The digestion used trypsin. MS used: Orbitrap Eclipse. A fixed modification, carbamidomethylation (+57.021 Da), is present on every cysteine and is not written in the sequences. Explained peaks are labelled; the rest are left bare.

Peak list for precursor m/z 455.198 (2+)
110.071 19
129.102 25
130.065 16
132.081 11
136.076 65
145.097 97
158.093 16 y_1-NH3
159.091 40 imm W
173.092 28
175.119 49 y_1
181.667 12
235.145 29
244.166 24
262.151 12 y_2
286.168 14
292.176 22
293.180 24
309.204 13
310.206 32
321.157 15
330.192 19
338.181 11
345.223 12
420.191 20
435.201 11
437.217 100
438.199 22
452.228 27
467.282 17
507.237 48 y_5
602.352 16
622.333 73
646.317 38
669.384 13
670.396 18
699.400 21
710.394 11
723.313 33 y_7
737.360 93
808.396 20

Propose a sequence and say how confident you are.
1. WTDGGMSR	98%
Probable second peptide in the scan: TADGINYR [z=2] - b_2 173.092, y_2 338.181, y_3 452.228, y_5 622.333, y_6 737.360, y_7 808.396